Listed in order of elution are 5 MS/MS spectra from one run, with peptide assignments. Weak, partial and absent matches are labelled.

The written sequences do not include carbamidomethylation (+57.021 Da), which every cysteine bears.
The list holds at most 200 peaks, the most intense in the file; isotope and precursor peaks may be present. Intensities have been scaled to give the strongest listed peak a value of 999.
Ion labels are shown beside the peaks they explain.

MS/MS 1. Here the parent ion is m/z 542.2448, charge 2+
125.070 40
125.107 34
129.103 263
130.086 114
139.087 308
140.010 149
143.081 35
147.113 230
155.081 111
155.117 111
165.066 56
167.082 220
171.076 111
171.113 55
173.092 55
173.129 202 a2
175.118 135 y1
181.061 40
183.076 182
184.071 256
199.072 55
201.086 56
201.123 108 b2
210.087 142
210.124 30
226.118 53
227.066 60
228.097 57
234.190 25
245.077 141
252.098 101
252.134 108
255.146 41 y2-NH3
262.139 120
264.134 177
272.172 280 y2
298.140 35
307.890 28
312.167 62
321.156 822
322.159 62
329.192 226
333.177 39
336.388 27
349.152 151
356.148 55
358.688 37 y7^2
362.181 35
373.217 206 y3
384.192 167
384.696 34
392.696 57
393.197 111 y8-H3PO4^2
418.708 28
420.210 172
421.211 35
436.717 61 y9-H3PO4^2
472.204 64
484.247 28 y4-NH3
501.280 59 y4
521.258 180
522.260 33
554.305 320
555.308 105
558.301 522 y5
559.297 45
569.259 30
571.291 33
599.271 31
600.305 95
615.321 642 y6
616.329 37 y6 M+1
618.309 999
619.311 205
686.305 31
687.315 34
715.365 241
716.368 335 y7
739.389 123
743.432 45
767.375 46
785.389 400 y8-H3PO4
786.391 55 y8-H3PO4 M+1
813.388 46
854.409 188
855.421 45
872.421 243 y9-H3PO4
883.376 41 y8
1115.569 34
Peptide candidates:
#1 LSS(+79.97)TGGQTPR - secure
Molecular formula: C40H71N14O19P; Precursor mass error: -0.7 ppm; Source protein: Protein IWS1 homolog (Iws1, Q8C1D8)

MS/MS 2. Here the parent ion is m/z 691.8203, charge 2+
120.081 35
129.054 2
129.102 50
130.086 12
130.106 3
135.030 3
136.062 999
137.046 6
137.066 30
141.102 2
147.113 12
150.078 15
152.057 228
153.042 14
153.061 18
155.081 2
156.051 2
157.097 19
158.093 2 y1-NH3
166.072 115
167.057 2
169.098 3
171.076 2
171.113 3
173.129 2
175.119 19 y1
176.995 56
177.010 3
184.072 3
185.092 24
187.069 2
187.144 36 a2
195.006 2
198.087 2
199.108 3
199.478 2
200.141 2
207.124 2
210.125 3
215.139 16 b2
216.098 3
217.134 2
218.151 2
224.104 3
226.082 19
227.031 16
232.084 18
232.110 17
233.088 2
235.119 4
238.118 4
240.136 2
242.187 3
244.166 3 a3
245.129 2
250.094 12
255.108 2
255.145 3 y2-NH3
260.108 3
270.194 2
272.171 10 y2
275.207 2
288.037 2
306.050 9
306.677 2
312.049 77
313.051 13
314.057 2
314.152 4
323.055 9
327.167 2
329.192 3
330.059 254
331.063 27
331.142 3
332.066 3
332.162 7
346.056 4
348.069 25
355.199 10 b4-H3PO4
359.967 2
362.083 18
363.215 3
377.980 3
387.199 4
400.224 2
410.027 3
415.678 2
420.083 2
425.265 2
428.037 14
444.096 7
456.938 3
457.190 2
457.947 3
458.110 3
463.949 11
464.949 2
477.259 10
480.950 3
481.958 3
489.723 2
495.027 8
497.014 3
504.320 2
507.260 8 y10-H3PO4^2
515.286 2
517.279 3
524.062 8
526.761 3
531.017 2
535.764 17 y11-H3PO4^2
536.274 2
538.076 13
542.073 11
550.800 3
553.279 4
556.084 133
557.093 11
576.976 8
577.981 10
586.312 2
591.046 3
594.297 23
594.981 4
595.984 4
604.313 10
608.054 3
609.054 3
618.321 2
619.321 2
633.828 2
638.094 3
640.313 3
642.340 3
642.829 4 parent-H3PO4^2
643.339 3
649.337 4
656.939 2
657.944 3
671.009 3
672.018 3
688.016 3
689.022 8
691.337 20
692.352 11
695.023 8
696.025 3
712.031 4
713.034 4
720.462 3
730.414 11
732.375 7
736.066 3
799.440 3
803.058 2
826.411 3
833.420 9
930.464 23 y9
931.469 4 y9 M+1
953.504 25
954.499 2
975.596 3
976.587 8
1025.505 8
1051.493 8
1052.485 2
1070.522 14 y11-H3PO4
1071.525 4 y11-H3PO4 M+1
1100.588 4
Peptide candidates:
#1 TLGT(+79.97)PTQSGSTPR - probable
Molecular formula: C53H92N17O24P; Precursor mass error: +1.6 ppm; Source protein: Nucleoporin NUP35 (Nup35, Q8R4R6)

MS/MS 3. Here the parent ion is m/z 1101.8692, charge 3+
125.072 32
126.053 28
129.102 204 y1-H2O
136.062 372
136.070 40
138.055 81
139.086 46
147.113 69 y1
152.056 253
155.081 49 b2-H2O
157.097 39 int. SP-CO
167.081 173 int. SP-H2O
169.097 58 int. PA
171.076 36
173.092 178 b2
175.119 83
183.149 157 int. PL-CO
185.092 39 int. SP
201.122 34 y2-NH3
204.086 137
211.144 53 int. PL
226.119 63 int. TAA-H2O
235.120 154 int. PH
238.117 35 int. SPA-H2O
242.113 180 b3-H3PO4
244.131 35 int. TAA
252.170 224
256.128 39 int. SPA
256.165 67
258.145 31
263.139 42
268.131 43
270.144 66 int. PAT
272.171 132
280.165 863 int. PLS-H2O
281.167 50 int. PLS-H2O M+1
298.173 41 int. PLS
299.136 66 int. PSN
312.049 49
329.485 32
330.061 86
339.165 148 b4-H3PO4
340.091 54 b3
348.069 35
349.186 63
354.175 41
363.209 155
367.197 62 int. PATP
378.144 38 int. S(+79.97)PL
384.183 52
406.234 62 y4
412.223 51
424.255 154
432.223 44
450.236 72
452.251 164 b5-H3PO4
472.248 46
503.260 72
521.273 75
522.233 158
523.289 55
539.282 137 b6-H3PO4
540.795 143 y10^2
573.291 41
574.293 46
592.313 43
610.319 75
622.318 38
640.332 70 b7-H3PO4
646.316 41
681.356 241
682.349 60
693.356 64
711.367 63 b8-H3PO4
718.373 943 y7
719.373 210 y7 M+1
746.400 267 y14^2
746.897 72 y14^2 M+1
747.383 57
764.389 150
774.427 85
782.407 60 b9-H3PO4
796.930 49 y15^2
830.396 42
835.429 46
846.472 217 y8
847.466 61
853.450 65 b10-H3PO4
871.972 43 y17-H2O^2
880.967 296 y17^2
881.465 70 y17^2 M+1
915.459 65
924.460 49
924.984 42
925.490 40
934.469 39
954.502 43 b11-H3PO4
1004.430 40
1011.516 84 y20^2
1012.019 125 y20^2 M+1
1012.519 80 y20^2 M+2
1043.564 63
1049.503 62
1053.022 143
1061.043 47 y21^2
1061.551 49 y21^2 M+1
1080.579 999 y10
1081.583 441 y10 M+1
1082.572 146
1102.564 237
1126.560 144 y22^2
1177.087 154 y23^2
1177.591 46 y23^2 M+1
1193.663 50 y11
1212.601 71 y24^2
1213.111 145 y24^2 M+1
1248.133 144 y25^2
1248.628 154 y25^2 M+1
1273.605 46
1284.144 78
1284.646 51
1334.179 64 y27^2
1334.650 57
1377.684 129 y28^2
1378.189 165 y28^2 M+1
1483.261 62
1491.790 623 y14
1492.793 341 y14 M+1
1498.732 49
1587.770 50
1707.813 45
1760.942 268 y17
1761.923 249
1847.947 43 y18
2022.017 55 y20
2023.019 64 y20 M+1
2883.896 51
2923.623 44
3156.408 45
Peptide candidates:
#1 TAS(+79.97)PLSTAAATMVSSSPATPSNIPHKPSQSTAK - secure
Molecular formula: C136H228N39O52PS; Precursor mass error: +0.1 ppm; Source protein: CAP-Gly domain-containing linker protein 1 (Clip1, Q922J3)

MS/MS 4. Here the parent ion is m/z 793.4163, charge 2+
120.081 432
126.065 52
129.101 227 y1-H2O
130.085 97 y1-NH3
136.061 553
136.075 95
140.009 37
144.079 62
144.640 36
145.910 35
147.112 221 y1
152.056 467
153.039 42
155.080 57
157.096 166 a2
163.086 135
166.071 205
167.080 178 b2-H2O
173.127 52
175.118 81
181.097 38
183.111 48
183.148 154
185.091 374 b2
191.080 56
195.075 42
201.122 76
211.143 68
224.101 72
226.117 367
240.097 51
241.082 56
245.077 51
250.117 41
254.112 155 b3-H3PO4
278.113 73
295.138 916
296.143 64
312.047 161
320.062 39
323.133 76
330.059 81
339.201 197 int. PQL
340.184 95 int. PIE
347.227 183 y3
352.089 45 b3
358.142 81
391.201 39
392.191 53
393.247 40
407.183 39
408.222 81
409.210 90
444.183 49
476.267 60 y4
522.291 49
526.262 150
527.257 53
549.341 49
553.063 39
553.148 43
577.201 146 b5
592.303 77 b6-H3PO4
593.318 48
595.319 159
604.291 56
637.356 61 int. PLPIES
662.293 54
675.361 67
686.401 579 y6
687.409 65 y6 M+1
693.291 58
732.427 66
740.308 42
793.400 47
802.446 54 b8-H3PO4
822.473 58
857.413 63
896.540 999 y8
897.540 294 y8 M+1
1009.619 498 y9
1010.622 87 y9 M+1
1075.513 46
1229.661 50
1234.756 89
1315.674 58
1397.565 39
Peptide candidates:
#1 SPS(+79.97)PQLPLPIESIK - favoured
#2 S(+79.97)PSPQLPLPIESIK - outside chance
Source protein: Lethal(3)malignant brain tumor-like protein 2 (L3mbtl2, P59178)

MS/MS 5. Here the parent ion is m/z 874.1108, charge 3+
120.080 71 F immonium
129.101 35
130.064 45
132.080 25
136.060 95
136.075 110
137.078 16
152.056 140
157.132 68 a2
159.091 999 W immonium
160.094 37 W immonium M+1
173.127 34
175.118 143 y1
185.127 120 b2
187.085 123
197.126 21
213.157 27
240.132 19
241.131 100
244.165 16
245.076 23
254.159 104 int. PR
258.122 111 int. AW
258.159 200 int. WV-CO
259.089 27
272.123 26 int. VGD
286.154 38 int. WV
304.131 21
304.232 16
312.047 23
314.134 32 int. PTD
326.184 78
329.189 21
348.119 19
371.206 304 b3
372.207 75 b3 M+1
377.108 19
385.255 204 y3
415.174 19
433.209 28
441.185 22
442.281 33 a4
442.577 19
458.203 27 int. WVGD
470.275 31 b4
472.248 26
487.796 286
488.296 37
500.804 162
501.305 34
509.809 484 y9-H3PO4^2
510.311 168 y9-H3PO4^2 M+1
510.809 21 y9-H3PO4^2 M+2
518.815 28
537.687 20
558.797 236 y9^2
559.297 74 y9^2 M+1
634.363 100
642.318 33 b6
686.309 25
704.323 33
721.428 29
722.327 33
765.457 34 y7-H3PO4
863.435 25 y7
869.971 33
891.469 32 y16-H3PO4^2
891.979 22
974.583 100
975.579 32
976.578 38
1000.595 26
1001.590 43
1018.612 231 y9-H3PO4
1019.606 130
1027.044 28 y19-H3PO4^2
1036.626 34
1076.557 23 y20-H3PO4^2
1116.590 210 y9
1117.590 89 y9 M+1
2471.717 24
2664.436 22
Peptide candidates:
#1 LAWVGDVFTTTPTDPRPLTS(+79.97)PLR - probable
#2 LAWVGDVFTTTPTDPRPLT(+79.97)SPLR - outside chance
Molecular formula: C116H183N30O37P; Precursor mass error: +0.3 ppm; Source protein: Protein PRRC2A (Prrc2a, Q7TSC1)

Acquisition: Organism of origin: Mus musculus. The study tests whether the Src inhibitor peptide TAT-Cx43266-283 acts against lung cancer brain metastasis, using cancer stem cells from the murine LLC lung cancer line in vitro and as intracranial implants in immunocompetent mice. Phosphoproteomics of cells or brain tumour tissue was used to find signalling pathways changed by the peptide. The sample: extract: phosphopeptides (titanium dioxide enrichment). Digestion of the proteins employed trypsin. The peptides were measured on Q Exactive.